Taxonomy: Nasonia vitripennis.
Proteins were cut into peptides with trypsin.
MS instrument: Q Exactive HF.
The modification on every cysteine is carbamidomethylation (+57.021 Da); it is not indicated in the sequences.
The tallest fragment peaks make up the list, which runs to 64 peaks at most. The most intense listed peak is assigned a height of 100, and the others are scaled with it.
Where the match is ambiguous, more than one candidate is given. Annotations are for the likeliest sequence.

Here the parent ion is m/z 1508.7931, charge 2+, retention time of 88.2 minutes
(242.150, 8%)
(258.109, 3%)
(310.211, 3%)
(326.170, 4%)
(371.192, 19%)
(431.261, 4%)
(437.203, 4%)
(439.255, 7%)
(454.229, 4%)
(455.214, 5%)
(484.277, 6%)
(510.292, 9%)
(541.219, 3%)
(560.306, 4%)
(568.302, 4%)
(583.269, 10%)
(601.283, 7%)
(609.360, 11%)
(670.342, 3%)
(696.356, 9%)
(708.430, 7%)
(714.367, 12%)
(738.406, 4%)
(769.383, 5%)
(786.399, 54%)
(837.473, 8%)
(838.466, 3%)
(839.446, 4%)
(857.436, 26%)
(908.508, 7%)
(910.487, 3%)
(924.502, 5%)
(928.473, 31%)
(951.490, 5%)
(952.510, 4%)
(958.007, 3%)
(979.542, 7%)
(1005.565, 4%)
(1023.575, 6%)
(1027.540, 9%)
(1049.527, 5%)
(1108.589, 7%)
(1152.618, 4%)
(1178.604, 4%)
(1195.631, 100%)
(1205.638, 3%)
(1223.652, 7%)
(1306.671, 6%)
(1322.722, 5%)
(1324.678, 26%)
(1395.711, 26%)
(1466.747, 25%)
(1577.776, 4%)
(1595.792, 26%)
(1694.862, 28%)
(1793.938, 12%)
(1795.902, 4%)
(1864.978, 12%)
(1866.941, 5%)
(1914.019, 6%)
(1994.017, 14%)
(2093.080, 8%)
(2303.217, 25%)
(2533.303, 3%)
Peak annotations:
y4	431.261
y5 +E	560.306
y7 +PE	786.399
y8 +A	857.436
y9 +A	928.473
y10 +V	1027.540
y12 +PA	1195.631
y13 +E	1324.678
y14 +A	1395.711
y15 +A	1466.747
y16 +E	1595.792
y17 +V	1694.862
y18 +V	1793.938
y19 +A	1864.978
y20 +E	1994.017
y21 +V	2093.080
y23 +PI	2303.217
y25 +TE	2533.303
b2 +LQ	242.150
b3 +E	371.192
b4 +I	484.277
b6 +TE	714.367
b8 +PI	924.502
b9 +V	1023.575
b10 +E	1152.618
b11 +A	1223.652
b12 +V	1322.722
y12-17	1178.604
y13-18	1306.671
y16-18	1577.776
b5-17	568.302
b6-18	696.356
b9-18	1005.565
b11-18	1205.638
int(QE)	258.109
int(PIV)	310.211
int(EPIV)	439.255
int(PIVEA)	510.292
int(PIVEAV)	609.360
Peptide matches:
- LQEITEPIVEAVVEAAEPAVAAPEENAVK, probability 0.99
Chemical formula: C133H218N32O47; Precursor error: +2.1 ppm; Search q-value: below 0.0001; Species: Nasonia vitripennis; Residues the ladder does not order: L1-Q2, T5-E6, P7-I8, P18-A19, P23-E24, N26-K29